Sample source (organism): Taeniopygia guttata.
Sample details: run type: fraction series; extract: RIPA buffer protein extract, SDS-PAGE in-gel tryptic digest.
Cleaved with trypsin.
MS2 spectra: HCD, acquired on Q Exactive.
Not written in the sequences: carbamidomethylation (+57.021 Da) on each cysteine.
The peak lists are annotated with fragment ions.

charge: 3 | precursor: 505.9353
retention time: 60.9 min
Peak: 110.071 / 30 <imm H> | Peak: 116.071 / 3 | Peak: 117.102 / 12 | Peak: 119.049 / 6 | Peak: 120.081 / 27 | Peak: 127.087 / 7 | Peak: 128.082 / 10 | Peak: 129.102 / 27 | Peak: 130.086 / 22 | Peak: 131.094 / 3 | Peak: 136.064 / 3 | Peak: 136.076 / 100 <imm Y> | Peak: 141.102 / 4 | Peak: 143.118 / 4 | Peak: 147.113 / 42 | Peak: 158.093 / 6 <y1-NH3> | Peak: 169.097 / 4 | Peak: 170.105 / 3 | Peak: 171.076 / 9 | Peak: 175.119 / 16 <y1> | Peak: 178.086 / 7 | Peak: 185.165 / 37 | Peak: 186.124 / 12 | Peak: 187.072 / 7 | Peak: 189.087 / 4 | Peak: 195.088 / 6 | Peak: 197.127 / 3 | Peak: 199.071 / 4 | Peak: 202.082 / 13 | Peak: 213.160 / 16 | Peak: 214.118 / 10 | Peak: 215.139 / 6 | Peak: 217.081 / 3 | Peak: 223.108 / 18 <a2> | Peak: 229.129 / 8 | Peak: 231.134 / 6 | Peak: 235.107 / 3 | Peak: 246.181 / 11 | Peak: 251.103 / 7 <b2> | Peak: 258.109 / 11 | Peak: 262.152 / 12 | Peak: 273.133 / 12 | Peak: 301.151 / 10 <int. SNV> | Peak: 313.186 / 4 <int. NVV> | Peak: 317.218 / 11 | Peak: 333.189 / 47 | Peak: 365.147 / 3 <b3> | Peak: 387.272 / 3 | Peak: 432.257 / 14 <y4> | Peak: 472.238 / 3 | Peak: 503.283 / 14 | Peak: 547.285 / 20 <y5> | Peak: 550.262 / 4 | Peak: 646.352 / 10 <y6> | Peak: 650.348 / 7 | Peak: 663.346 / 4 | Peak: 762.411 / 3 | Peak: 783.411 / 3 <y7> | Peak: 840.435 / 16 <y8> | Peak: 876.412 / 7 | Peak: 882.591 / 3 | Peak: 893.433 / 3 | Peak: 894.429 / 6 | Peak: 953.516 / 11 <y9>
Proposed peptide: YSNVVLGHVN(deam)GTVR (confidence 0.99)
PTMs: deamidation on N10
Molecular formula: C66H106N20O21
Precursor mass error: -0.0 ppm
Bonds covered: 9 of 13
Taxon: Taeniopygia guttata
Precursor neutral mass: 1514.784 Da
Order not fixed by the main ion series: Y1-S2, G11-V13